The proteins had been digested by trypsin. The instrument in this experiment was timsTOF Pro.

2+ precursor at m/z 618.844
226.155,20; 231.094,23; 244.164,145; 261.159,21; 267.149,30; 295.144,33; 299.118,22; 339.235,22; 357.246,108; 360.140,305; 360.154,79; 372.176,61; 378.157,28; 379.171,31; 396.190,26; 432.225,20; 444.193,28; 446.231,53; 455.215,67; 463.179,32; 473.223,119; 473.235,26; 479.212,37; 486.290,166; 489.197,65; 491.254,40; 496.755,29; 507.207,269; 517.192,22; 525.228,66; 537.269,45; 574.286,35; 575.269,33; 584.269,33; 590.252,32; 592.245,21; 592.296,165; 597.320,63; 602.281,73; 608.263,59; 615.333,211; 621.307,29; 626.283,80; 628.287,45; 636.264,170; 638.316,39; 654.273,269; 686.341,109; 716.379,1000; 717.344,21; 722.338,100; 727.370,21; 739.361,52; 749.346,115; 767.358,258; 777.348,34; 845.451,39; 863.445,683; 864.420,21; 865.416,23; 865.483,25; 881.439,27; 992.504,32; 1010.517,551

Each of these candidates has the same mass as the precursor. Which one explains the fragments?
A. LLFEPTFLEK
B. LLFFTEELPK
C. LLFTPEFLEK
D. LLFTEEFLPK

B. Count the b and y ions that match: 3 for A, 8 for B, 3 for C and 5 for D.

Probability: 99%
Peak annotations:
* 244.164 = y2
* 357.246 = y3
* 486.290 = y4
* 615.333 = y5
* 716.379 = y6
* 863.445 = y7
* 432.225 = y7^2
* 1010.517 = y8
* 226.155 = y2-18
* 339.235 = y3-18
* 597.320 = y5-18
* 992.504 = y8-18
* 496.755 = y8-18^2
* 261.159 = int. LF
* 267.149 = int. FF-28
* 295.144 = int. FF
* 360.140 = int. TEE
* 372.176 = int. EEL
* 396.190 = int. FFT
* 473.223 = int. TEEL
* 507.207 = int. FTEE
* 525.228 = int. FFTE